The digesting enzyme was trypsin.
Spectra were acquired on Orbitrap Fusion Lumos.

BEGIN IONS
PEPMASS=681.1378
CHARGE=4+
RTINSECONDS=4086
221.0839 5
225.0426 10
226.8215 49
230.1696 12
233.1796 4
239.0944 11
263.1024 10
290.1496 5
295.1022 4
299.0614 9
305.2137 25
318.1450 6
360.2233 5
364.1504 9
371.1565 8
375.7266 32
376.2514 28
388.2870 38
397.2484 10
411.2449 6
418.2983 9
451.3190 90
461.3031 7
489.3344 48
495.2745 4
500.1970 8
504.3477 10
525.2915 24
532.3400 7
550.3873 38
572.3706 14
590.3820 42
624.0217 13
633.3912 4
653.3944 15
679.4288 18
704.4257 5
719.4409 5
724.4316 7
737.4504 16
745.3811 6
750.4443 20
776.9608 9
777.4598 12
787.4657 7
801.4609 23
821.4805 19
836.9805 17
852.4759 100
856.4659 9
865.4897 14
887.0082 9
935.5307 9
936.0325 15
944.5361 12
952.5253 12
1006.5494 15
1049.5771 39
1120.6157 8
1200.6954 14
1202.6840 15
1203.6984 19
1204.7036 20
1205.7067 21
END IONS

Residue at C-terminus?
Lysine, symbol K.

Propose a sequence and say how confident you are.
[TMTpro]-AITFDPGYK[TMTpro]APSGEEVK[TMTpro] (almost certain)

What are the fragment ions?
[(451.3190, "y1 +K[TMTpro]"), (550.3873, "y2 +V"), (679.4288, "y3 +E"), (865.4897, "y5 +GE"), (952.5253, "y6 +S"), (1049.5771, "y7 +P"), (525.2915, "y7^2"), (1120.6157, "y8 +A"), (776.9608, "y9^2 +K[TMTpro]"), (887.0082, "y11^2 +GY"), (935.5307, "y12^2 +P"), (624.0217, "y12^3"), (376.2514, "b1 +[TMTpro]-A"), (489.3344, "b2 +I"), (590.3820, "b3 +T"), (737.4504, "b4 +F"), (852.4759, "b5 +D"), (1006.5494, "b7 +PG"), (801.4609, "b9^2 +YK[TMTpro]"), (836.9805, "b10^2 +A"), (572.3706, "b3-18"), (719.4409, "b4-18"), (263.1024, "internal FD"), (318.1450, "internal PGY"), (364.1504, "internal TFD"), (371.1565, "internal PSGE"), (500.1970, "internal PSGEE"), (504.3477, "internal K[TMTpro]A"), (653.3944, "internal GYK[TMTpro]"), (724.4316, "internal GYK[TMTpro]A"), (750.4443, "internal PGYK[TMTpro]"), (821.4805, "internal PGYK[TMTpro]A"), (305.2137, "tag ion"), (777.4598, "y9^2 iso1"), (936.0325, "y12^2 iso1")]

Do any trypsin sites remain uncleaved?
1 in total, after K9.

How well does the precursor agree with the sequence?
Calculated m/z 681.1374 implies an error of +0.5 ppm.

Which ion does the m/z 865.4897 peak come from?
That's y5 at m/z 865.4897, in other words the last 5 residues (GEEVK), charge 1+.